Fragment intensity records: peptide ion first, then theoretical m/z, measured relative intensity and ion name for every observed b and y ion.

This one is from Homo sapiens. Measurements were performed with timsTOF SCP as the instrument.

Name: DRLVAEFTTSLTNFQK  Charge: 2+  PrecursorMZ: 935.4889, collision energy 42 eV
[
pk 275.171 0.53 = y2
pk 385.219 0.58 = b3
pk 422.240 1.00 = y3
pk 536.283 0.94 = y4
pk 637.330 0.34 = y5
pk 684.367 0.78 = b6
]

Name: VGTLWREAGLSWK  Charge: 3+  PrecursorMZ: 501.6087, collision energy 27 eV
[
pk 333.192 0.71 = y2
pk 420.224 0.33 = y3
pk 473.759 0.56 = y8++
pk 533.308 0.48 = y4
pk 566.799 0.77 = y9++
pk 590.330 0.51 = y5
pk 623.341 0.97 = y10++
pk 673.864 1.00 = y11++
pk 702.375 0.78 = y12++
pk 790.409 0.56 = y7
]

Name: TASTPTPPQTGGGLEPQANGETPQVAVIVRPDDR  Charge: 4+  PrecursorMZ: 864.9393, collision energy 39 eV
[
pk 361.172 0.15 = b4
pk 559.272 0.62 = b6
pk 656.325 0.07 = b7
pk 682.886 0.54 = y12++
pk 797.931 0.36 = y14++
pk 883.463 1.00 = y16++
pk 918.982 0.79 = y17++
pk 1031.537 0.63 = y19++
pk 1039.505 0.14 = b11
pk 1266.632 0.40 = b14
]

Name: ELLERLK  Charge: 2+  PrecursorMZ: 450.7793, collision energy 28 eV
[
pk 260.197 0.27 = y2
pk 356.218 0.38 = b3
pk 416.298 0.36 = y3
pk 545.341 0.73 = y4
pk 641.362 0.18 = b5
pk 658.425 1.00 = y5
pk 754.446 0.22 = b6
pk 771.509 0.14 = y6
]

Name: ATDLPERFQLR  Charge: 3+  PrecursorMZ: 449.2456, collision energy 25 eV
[
pk 288.119 0.22 = b3
pk 424.741 0.31 = y6++
pk 473.267 1.00 = y7++
pk 529.809 0.57 = y8++
pk 587.322 0.98 = y9++
pk 637.846 0.27 = y10++
pk 945.526 0.18 = y7
]

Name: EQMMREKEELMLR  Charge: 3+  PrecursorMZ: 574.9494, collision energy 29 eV
[
pk 258.108 0.04 = b2
pk 288.203 0.40 = y2
pk 389.149 0.32 = b3
pk 395.710 0.54 = y6++
pk 419.243 0.55 = y3
pk 459.758 0.46 = y7++
pk 467.218 0.38 = b7++
pk 531.739 0.16 = b8++
pk 532.328 0.47 = y4
pk 596.260 0.35 = b9++
pk 602.329 0.51 = y9++
pk 661.370 0.71 = y5
pk 667.850 0.53 = y10++
pk 733.370 1.00 = y11++
pk 774.865 0.20 = b12++
pk 790.413 0.29 = y6
pk 797.399 0.14 = y12++
pk 805.333 0.22 = b6
pk 933.428 0.26 = b7
]

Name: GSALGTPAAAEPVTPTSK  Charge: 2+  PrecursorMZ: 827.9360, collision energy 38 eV
[
pk 329.182 0.40 = b4
pk 432.245 1.00 = y4
pk 487.251 0.55 = b6
pk 533.293 0.07 = y5
pk 584.304 0.33 = b7
pk 655.341 0.50 = b8
pk 726.378 0.58 = b9
pk 729.414 0.60 = y7
pk 858.457 0.21 = y8
pk 929.494 0.44 = y9
pk 1000.531 0.52 = y10
pk 1071.568 0.48 = y11
pk 1168.621 0.25 = y12
pk 1269.668 0.31 = y13
]

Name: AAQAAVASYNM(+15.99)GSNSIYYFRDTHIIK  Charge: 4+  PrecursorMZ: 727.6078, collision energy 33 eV
[
pk 271.140 0.49 = b3
pk 342.177 1.00 = b4
pk 413.214 0.34 = b5
pk 512.283 0.69 = b6
pk 583.320 0.64 = b7
pk 670.352 0.44 = b8
pk 734.901 0.19 = y11++
pk 778.417 0.61 = y12++
pk 835.438 0.73 = y13++
pk 878.954 0.66 = y14++
pk 907.465 0.47 = y15++
pk 947.458 0.33 = b10
pk 1094.494 0.34 = b11
pk 1119.536 0.33 = y18++
]

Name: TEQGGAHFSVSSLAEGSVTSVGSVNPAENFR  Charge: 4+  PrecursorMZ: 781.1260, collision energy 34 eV
[
pk 367.185 0.06 = y6++
pk 424.206 1.00 = y7++
pk 473.741 0.61 = y8++
pk 551.252 0.58 = b11++
pk 565.273 0.36 = y4
pk 595.302 0.78 = y11++
pk 651.310 0.69 = b13++
pk 681.295 0.36 = b7
pk 733.363 0.80 = y6
pk 751.350 0.46 = b15++
pk 828.363 0.48 = b8
pk 847.406 0.70 = y7
pk 915.396 0.38 = b9
pk 946.474 0.46 = y8
pk 1014.464 0.39 = b10
pk 1033.506 0.37 = y9
pk 1090.528 0.31 = y10
pk 1101.496 0.78 = b11
]

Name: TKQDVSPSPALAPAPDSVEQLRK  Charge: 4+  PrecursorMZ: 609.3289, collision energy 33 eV
[
pk 430.253 0.18 = y7++
pk 473.235 0.41 = b4
pk 536.293 0.81 = y9++
pk 544.357 0.63 = y4
pk 572.304 0.42 = b5
pk 620.338 1.00 = y11++
pk 655.857 0.78 = y12++
pk 659.336 0.38 = b6
pk 673.399 0.75 = y5
pk 712.399 0.71 = y13++
pk 796.444 0.63 = y15++
pk 1071.579 0.59 = y9
pk 1239.669 0.24 = y11
]

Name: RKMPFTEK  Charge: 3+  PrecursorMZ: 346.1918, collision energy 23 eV
[
pk 257.152 0.56 = b4++
pk 276.155 0.35 = y2
pk 285.203 0.38 = b2
pk 311.166 0.78 = y5++
pk 377.203 1.00 = y3
pk 416.244 0.35 = b3
pk 445.731 0.55 = b7++
pk 513.297 0.31 = b4
pk 524.271 0.34 = y4
pk 621.324 0.24 = y5
pk 660.365 0.15 = b5
]

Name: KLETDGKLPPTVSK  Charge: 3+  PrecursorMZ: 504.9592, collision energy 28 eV
[
pk 314.687 0.57 = y6++
pk 371.229 0.53 = b3
pk 531.314 0.72 = y5
pk 587.304 0.36 = b5
pk 628.366 1.00 = y6
pk 640.366 0.66 = b12++
pk 644.325 0.26 = b6
pk 683.882 0.60 = b13++
pk 692.888 0.80 = y13++
pk 741.451 0.33 = y7
pk 772.420 0.57 = b7
pk 885.504 0.49 = b8
]